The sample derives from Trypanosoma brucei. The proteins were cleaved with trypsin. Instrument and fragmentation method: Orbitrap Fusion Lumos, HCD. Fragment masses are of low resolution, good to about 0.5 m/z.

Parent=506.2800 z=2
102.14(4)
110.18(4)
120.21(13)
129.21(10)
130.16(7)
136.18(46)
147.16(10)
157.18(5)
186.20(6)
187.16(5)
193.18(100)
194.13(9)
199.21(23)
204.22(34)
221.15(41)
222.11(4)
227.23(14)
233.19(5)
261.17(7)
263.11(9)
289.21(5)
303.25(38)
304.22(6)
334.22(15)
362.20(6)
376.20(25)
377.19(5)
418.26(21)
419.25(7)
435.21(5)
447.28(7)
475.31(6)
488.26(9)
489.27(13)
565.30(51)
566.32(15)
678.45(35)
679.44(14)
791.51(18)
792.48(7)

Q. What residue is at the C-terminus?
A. K, lysine.

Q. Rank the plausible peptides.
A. GYLIFDVGK
Probability correct: 0.99

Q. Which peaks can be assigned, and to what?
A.
193.18: a2
565.30: y5
136.18: Y immonium
221.15: b2
303.25: y3
678.45: y6
204.22: y2
418.26: y4
791.51: y7
334.22: b3
566.32: y5 iso1
679.44: y6 iso1
120.21: F immonium
129.21: y1-H2O
147.16: y1
792.48: y7 iso1
419.25: y4 iso1
447.28: b4
186.20: y2-H2O

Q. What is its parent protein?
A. Retrotransposon hotspot (RHS) protein 1 (Tb927.5.295b, B2ZWB7), residues 413 to 421.